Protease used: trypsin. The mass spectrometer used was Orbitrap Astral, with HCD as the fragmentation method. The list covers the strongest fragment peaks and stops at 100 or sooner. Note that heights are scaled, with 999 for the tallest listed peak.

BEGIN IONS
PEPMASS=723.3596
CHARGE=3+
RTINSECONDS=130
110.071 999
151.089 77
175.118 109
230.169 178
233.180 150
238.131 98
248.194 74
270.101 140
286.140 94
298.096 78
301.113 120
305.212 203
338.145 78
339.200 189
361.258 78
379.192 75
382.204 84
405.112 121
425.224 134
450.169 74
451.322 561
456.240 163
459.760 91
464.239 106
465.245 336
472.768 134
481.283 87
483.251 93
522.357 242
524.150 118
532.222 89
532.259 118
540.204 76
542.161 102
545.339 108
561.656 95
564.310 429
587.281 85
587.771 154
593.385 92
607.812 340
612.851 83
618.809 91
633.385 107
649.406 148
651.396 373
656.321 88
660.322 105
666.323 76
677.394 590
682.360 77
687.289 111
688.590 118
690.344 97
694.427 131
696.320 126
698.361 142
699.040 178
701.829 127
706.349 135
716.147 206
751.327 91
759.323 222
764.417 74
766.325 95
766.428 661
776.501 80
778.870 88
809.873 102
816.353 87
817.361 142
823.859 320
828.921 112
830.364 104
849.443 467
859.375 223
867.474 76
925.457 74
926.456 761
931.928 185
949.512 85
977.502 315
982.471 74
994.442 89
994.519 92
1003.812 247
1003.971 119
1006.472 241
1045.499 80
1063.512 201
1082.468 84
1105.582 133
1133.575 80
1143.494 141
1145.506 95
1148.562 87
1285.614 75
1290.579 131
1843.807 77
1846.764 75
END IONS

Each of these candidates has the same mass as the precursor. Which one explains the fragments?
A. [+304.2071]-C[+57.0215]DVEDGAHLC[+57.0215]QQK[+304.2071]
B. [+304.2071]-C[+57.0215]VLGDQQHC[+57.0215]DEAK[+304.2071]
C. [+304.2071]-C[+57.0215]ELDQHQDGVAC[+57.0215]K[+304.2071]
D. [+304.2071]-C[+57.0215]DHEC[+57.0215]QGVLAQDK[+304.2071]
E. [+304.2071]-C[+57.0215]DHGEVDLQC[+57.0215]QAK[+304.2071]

B, namely [+304.2071]-C[+57.0215]VLGDQQHC[+57.0215]DEAK[+304.2071]. Matched b and y ions per candidate: 4 for A, 16 for B, 3 for C, 3 for D and 5 for E.

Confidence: 99%
Fragment annotation: {"110.071": "immonium H", "270.101": "internal HC[+57.0215]-CO", "286.140": "internal LGD", "298.096": "internal HC[+57.0215]", "301.113": "internal GDQ", "305.212": "intact tag", "451.322": "y1+", "465.245": "b1+", "522.357": "y2+", "532.259": "y6++", "542.161": "internal HC[+57.0215]DE", "564.310": "b2+", "587.281": "y7-H2O++", "587.771": "y7-NH3++", "633.385": "y3-H2O+", "649.406": "a3+", "651.396": "y3+", "660.322": "y8++", "677.394": "b3+", "701.829": "b9++", "766.428": "y4+", "823.859": "b11++", "849.443": "b5+", "859.375": "b12++", "926.456": "y5+", "949.512": "a6+", "977.502": "b6+", "1045.499": "y6-H2O+", "1063.512": "y6+"}